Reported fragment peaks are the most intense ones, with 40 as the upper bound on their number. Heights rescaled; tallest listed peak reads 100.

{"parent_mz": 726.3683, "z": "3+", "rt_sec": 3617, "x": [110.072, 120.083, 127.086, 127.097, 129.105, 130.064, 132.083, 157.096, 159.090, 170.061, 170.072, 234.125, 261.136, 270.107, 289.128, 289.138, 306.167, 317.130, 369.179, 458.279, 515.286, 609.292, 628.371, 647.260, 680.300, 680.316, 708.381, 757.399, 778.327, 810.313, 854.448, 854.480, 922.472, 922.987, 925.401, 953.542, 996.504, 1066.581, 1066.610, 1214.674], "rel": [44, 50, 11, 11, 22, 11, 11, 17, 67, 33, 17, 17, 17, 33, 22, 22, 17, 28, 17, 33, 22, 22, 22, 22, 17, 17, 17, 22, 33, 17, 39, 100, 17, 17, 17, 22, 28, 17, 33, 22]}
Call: WFDTNYHFIVPELGPDVK (90%)
Molecular formula: C105H145N23O28
Precursor mass error: +9.2 ppm
Intensity explained: 53%
Residues the ladder does not order: W1-F2, D3-F8, P15-K18
Annotated peaks: 110.072 immonium H | 120.083 immonium F | 129.105 y1-H2O | 159.090 immonium W | 270.107 int(GPD) | 306.167 a2 | 369.179 int(GPDV) | 458.279 y4 | 515.286 y5 | 609.292 int(PELGPD) | 628.371 y6 | 647.260 b5-NH3 | 757.399 y7 | 810.313 b6-NH3 | 854.448 y8 | 922.472 y16++ | 922.987 y16++ iso1 | 953.542 y9 | 1066.610 y10

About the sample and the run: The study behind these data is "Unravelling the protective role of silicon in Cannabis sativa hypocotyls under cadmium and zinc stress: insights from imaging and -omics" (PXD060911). Species: Cannabis sativa. Experimental condition: material: hypocotyl; treatment: control. The protease here was trypsin. How were the spectra acquired? On TripleTOF 6600, using CID.